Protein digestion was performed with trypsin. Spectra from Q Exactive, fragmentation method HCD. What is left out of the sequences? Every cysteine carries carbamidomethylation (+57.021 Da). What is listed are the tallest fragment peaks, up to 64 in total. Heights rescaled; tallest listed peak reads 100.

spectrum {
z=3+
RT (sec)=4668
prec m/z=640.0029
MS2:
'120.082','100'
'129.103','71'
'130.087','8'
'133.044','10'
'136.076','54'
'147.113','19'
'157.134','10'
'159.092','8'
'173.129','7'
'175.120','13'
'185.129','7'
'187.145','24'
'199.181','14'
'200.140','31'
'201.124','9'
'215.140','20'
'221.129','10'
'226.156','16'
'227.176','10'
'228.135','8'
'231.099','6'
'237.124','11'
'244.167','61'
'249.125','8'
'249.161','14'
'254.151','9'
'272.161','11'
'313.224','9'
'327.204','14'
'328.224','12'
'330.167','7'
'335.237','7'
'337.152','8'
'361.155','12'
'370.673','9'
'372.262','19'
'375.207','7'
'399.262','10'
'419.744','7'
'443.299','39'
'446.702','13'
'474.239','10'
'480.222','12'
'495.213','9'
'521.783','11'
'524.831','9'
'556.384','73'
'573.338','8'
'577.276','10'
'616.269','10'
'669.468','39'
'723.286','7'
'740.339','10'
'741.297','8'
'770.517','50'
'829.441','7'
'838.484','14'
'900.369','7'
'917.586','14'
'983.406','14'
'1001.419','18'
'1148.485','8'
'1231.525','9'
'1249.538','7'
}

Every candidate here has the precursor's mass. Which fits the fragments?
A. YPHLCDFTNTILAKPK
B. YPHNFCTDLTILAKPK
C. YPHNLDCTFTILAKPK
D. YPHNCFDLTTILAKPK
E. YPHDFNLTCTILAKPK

Option C. Counting the matched b and y ions gives 11 for A, 11 for B, 16 for C, 11 for D and 11 for E.

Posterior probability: 0.99
Assignments: [(120.082, "F immonium"), (129.103, "y1-H2O"), (130.087, "y1-NH3"), (133.044, "C(cam) immonium"), (136.076, "Y immonium"), (147.113, "y1"), (157.134, "int. LA-CO"), (185.129, "int. LA"), (187.145, "int. TI-CO"), (199.181, "int. IL-CO"), (200.140, "int. AK"), (215.140, "int. TI"), (221.129, "int. TF-CO"), (226.156, "y2-H2O"), (227.176, "int. IL"), (228.135, "int. NL"), (244.167, "y2"), (249.125, "int. TF"), (313.224, "int. LAK"), (328.224, "int. TIL"), (335.237, "y6++"), (370.673, "b6++"), (372.262, "y3"), (399.262, "int. TILA"), (443.299, "y4"), (480.222, "int. HNLD"), (556.384, "y5"), (577.276, "int. PHNLD"), (616.269, "b10-H2O++"), (669.468, "y6"), (740.339, "b6"), (770.517, "y7"), (829.441, "y14++"), (900.369, "b7"), (917.586, "y8"), (983.406, "b8-H2O"), (1001.419, "b8"), (1148.485, "b9"), (1231.525, "b10-H2O"), (1249.538, "b10")]